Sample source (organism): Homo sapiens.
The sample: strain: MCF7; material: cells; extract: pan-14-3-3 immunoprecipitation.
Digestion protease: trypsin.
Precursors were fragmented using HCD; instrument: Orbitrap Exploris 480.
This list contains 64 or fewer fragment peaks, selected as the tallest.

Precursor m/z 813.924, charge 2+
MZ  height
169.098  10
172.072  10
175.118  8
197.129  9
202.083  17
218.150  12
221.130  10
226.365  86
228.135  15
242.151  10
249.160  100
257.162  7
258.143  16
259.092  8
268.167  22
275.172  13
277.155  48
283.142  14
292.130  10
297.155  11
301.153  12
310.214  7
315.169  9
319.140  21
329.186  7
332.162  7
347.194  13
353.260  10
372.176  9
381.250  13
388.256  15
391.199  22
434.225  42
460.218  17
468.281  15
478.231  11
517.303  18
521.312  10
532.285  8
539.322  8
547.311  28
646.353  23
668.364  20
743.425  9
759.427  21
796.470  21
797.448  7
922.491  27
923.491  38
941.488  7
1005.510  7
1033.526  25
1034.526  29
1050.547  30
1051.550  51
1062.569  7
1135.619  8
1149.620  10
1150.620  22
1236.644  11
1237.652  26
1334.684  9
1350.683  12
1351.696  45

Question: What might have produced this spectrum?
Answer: YLNSVQYIEELQK
Confidence: confident

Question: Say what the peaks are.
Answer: 275.17 -> y2, 388.26 -> y3, 517.30 -> y4, 759.43 -> y6, 922.49 -> y7, 1050.55 -> y8, 1149.62 -> y9, 1236.64 -> y10, 1350.68 -> y11, 277.16 -> b2, 391.20 -> b3, 478.23 -> b4, 257.16 -> y2-H2O, 258.14 -> y2-NH3, 1033.53 -> y8-NH3, 460.22 -> b4-H2O, 249.16 -> a2, 283.14 -> NSV-H2O internal, 297.16 -> LNS-H2O internal, 301.15 -> NSV internal, 315.17 -> LNS internal, 372.18 -> IEE internal, 1034.53 -> y8-NH3 isotope

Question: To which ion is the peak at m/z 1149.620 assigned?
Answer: That peak, m/z 1149.620, is y9: the last 9 residues (VQYIEELQK), charge 1+.

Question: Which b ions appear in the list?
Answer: b2, b3 and b4.

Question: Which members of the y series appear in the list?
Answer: y2, y3, y4, y6, y7, y8, y9, y10 and y11.